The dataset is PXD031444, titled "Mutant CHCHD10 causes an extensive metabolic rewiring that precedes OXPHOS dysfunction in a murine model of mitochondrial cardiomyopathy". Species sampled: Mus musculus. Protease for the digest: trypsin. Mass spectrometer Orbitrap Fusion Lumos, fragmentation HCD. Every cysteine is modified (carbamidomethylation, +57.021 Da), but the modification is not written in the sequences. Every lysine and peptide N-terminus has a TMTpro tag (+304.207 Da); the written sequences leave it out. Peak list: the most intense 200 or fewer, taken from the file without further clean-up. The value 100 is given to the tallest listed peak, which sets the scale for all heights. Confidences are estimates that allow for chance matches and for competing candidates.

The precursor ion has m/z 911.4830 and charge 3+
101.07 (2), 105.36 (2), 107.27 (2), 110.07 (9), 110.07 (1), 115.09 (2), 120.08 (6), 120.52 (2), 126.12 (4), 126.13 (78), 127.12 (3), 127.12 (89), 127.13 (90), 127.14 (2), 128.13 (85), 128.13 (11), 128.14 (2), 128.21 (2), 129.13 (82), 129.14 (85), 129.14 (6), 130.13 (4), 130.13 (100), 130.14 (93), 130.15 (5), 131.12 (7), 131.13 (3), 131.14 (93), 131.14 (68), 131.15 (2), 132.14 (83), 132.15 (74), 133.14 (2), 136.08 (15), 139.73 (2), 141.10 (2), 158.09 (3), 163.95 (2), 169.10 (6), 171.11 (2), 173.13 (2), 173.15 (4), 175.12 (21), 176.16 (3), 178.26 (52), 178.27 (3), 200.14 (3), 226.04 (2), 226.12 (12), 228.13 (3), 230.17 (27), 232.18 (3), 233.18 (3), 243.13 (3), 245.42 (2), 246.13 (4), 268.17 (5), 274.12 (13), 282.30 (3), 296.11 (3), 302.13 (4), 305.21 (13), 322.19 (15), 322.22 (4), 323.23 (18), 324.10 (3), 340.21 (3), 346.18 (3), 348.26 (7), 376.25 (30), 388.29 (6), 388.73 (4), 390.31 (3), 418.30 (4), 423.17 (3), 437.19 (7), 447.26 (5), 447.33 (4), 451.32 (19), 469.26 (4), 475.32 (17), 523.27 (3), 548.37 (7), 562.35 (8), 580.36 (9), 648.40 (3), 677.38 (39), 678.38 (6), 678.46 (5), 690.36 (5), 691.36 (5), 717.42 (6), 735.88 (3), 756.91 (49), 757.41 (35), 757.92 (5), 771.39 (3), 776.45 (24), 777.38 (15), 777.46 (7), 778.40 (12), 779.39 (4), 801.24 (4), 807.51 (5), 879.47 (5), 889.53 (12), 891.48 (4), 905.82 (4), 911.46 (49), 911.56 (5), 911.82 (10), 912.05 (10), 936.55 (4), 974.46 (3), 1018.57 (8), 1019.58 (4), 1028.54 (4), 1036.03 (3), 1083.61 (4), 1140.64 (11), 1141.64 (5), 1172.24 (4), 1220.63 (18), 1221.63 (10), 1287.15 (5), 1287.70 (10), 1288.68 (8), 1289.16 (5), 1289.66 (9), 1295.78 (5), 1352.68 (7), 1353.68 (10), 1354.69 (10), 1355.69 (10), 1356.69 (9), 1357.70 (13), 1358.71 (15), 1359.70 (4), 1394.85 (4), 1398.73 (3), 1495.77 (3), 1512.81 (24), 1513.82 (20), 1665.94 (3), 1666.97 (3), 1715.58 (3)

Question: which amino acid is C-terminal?
Residue: arginine (R).

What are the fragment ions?
101.07  imm Q
120.08  imm F
126.12  tag reporter
126.13  tag reporter
127.12  tag reporter
127.12  tag reporter
127.13  tag reporter
127.14  tag reporter
128.13  tag reporter
128.13  tag reporter
128.14  tag reporter
129.13  tag reporter
129.14  tag reporter
129.14  tag reporter
130.13  tag reporter
130.13  tag reporter
130.14  tag reporter
130.15  tag reporter
131.14  tag reporter
131.14  tag reporter
131.15  tag reporter
132.14  tag reporter
132.15  tag reporter
133.14  tag reporter
158.09  y1-NH3
175.12  y1
302.13  VSD internal
305.21  whole tag
348.26  a1
376.25  b1
447.33  a2
475.32  b2
562.35  b3
677.38  b4
678.38  b4 M+1
678.46  y3
756.91  y10(2+)
757.41  y10(2+) M+1
776.45  b5
777.46  b5 M+1
807.51  y4
889.53  b6
905.82  prec-NH3(3+)
936.55  y5
1018.57  b7
1019.58  b7 M+1
1028.54  y15(2+)
1083.61  y6
1140.64  y7
1141.64  y7 M+1
1220.63  b9
1221.63  b9 M+1
1287.70  y8
1398.73  y9-NH3
1512.81  y10
1513.82  y10 M+1

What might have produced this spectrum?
{"AVSDVLESDPQFGFEEAKR": "99%"}

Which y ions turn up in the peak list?
y1, y3, y4, y5, y6, y7, y8, y10 and y15.

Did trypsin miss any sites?
Cleavage did not occur after K18; the total is 1.